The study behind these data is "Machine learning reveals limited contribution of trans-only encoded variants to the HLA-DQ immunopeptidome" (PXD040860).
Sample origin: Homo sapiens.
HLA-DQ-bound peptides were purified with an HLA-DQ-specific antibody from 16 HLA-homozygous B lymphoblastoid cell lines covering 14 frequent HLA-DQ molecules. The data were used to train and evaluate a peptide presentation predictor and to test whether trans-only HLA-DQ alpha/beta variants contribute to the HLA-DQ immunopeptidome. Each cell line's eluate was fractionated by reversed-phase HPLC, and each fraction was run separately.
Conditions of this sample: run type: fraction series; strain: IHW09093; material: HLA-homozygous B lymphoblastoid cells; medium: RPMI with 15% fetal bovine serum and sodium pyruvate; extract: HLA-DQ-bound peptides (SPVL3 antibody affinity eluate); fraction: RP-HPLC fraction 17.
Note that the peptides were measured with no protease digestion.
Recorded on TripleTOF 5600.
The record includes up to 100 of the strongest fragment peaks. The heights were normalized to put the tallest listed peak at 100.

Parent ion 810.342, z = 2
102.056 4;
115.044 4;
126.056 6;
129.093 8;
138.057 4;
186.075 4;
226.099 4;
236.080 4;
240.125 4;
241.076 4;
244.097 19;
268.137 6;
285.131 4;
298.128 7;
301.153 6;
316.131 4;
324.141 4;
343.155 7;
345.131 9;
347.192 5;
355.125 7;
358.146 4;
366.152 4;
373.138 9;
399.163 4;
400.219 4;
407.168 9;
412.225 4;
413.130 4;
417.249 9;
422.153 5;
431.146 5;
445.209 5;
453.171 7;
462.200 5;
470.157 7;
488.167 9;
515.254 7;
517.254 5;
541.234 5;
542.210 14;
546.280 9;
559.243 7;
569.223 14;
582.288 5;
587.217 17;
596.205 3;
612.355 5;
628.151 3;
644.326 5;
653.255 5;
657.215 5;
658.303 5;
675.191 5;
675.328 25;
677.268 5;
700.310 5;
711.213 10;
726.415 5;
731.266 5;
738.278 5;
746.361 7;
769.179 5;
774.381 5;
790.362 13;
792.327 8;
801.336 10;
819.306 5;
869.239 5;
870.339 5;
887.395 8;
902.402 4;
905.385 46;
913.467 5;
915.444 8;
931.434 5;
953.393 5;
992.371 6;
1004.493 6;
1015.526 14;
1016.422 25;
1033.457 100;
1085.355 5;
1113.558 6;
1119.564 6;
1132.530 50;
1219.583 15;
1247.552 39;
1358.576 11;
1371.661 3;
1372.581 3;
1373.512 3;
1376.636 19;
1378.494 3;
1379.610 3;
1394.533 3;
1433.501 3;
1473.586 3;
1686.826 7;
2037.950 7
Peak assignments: 102.06 immonium E; 244.10 b3; 355.13 b4-H2O; 373.14 b4; 400.22 y3-NH3; 417.25 y3; 431.15 int GEED; 470.16 b5-H2O; 488.17 b5; 546.28 y4; 559.24 a6; 569.22 b6-H2O; 587.22 b6; 658.30 y5-NH3; 675.33 y5; 790.36 y6; 801.34 prec-H2O^2; 887.40 y7-H2O; 905.39 y7; 1016.42 y8-NH3; 1033.46 y8; 1132.53 y9; 1247.55 y10; 1358.58 y11-H2O; 1376.64 y11
Proposed peptide: GGEEDVQDDEEREL
Conf.: confident, 99%
PTMs: none
Calculated mass: 1618.6595 Da
Share of listed intensity explained: 53%
Bond coverage: 9 of 13
From protein: Protein GOLM2 (GOLM2, Q6P4E1)
Neutral mass: 1618.669 Da
Stretches of unproven order: G1-E3, R12-L14